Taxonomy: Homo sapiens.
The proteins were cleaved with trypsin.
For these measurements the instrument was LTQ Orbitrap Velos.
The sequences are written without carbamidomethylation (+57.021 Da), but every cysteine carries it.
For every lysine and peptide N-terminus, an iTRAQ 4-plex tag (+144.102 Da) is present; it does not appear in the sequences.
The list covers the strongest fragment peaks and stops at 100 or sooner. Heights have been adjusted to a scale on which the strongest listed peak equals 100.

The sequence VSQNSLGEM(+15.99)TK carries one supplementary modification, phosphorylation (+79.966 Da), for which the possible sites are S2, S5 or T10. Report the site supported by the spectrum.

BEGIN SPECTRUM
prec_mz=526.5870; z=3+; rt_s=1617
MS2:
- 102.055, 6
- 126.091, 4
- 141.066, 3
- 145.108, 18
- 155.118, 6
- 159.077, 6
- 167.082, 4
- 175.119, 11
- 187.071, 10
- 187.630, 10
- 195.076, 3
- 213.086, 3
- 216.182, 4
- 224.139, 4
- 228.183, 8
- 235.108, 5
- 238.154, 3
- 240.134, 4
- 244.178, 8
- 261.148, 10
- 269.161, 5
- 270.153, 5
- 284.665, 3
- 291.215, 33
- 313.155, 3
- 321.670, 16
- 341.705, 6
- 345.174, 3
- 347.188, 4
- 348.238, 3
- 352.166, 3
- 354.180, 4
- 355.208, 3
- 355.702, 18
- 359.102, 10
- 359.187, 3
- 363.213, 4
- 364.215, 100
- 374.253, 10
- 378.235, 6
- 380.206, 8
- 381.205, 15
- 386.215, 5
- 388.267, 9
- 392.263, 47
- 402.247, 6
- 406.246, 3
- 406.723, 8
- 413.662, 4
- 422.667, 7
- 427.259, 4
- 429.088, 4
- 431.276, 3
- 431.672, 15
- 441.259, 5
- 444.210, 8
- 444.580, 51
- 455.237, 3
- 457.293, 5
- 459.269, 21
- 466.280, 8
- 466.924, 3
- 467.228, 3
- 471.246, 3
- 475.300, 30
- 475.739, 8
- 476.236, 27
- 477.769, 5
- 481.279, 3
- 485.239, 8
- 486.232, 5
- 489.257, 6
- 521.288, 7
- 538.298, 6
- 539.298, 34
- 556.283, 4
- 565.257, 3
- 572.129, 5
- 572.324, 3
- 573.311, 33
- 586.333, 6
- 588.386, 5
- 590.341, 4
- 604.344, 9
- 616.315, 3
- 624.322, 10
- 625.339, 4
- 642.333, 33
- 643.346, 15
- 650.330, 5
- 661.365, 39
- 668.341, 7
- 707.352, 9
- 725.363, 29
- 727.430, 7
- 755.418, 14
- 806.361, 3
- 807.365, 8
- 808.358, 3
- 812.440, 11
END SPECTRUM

A fit to b3+ at 459.269 and b4+ at 573.311 is obtained with S5 and not with S2. S5, not T10, is consistent with y2+ at 392.263, y3+ at 539.298 and y5+ at 725.363. Result: site S5, VSQNS(+79.97)LGEM(+15.99)TK.

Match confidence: 0.99
Fragment annotation: 392.263 [y2+], 661.365 [y5-CH4SO+], 539.298 [y3+], 573.311 [b4+], 642.333 [b5-H3PO4+], 291.215 [y1+], 475.300 [y3-CH4SO+], 725.363 [y5+], 459.269 [b3+], 145.108 [cleaved tag], 755.418 [b6-H3PO4+], 812.440 [b7-H3PO4+], 187.630 [y2-H2O++], 374.253 [y2-H2O+], 261.148 [y3-H2O++], 707.352 [y5-H2O+], 604.344 [y4-CH4SO+], 244.178 [b1+], 521.288 [y3-H2O+], 668.341 [y4+], 102.055 [imm E], 441.259 [b3-H2O+], 650.330 [y4-H2O+], 270.153 [y3++], 556.283 [b4-NH3+], 354.180 [y5-H2O++], 216.182 [a1+], 238.154 [y3-CH4SO++], 431.276 [a3+]